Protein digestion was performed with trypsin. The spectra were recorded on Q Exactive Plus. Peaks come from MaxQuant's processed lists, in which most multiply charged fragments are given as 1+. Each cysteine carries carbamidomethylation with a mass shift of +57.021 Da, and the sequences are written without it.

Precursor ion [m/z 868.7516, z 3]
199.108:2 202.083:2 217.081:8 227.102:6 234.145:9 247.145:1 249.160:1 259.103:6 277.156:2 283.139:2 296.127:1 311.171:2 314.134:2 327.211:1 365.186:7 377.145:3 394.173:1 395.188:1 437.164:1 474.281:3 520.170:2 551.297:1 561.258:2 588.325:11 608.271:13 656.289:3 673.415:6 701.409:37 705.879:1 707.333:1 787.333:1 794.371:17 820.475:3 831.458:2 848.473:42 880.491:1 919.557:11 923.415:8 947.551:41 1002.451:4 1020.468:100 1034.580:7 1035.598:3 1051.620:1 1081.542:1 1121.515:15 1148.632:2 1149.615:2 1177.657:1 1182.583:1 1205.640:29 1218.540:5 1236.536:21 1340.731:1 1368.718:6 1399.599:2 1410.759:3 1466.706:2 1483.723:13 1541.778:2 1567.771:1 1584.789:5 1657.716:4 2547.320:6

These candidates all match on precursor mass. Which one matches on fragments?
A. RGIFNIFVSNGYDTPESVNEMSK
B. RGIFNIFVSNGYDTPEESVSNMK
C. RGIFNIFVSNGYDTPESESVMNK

Option A. b and y ion matches: 24 for A, 20 for B and 21 for C.

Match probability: 99%
Assigned peaks: 234.145 is y2 +SK, 365.186 is y3 +M, 608.271 is y5 +NE, 707.333 is y6 +V, 794.371 is y7 +S, 923.415 is y8 +E, 1020.468 is y9 +P, 1121.515 is y10 +T, 561.258 is y10(2+), 1236.536 is y11 +D, 1399.599 is y12 +Y, 1657.716 is y15 +SNG, 327.211 is b3 +RGI, 474.281 is b4 +F, 588.325 is b5 +N, 701.409 is b6 +I, 848.473 is b7 +F, 947.551 is b8 +V, 1034.580 is b9 +S, 1148.632 is b10 +N, 1205.640 is b11 +G, 1368.718 is b12 +Y, 1483.723 is b13 +D, 1584.789 is b14 +T, 296.127 is y5-NH3(2+), 1002.451 is y9-H2O, 1218.540 is y11-H2O, 831.458 is b7-NH3, 1466.706 is b13-NH3, 1567.771 is b14-NH3, 673.415 is a6, 919.557 is a8, 199.108 is internal TP, 202.083 is internal SN, 217.081 is internal DT, 227.102 is internal PE, 247.145 is internal FV, 259.103 is internal SNG, 314.134 is internal DTP, 437.164 is internal GYDT, 656.289 is internal PESVNE